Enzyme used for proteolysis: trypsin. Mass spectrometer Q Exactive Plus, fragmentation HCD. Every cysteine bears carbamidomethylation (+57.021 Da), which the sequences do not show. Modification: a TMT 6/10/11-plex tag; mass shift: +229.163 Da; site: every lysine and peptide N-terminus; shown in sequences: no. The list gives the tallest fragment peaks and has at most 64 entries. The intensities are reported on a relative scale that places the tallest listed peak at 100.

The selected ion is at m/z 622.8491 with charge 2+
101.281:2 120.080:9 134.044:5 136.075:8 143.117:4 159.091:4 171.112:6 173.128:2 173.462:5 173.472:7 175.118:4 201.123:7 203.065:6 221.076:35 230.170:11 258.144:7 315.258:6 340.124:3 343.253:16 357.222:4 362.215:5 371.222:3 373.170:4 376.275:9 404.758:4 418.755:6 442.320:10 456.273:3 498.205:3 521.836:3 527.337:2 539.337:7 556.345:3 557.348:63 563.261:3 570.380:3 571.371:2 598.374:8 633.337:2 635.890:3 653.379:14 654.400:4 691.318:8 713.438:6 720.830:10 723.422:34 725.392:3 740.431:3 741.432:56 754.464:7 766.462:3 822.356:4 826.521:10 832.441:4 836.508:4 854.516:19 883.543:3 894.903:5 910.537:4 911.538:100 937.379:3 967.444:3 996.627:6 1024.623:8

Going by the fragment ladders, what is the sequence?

The precursor has m/z 622.8491 and charge 2+, which gives a neutral mass of 1243.684 Da.

b series read N-terminus first; origin at a proton (1.007):
b1 343.253: +342.246 = L/I with the terminal +229.16
b2 442.320: +99.067 = V
b3 557.348: +115.028 = D
b4 654.400: +97.052 = P
b5 741.432: +87.032 = S
b6 854.516: +113.084 = L/I
b7 911.538: +57.022 = G
b8 1024.623: +113.085 = L/I
From the end of the b ladder to the whole peptide (MH+, less water): 202.06 = possibly D + S

These steps get as far as LVDPSLGL[202.06], leaving the gaps open. Mass does not tell L from I, so L stands for either.

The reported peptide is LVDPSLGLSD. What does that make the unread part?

SD weighs 202.059, for the gap of 202.06.
Whole peptide: calculated 1243.686 Da, measured 1243.684.

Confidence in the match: firm, 99%
Annotation: 911.538 = b7; 557.348 = b3; 741.432 = b5; 221.076 = y2; 723.422 = b5-18; 854.516 = b6; 343.253 = b1; 230.170 = cleaved tag; 442.320 = b2; 826.521 = a6; 1024.623 = b8; 258.144 = SLG internal; 201.123 = SL internal; 539.337 = b3-18; 315.258 = a1; 203.065 = y2-18; 996.627 = a8; 713.438 = a5; 171.112 = LG internal; 134.044 = y1; 143.117 = LG-28 internal; 373.170 = y4-18; 836.508 = b6-18; 654.400 = b4; 883.543 = a7; 173.128 = SL-28 internal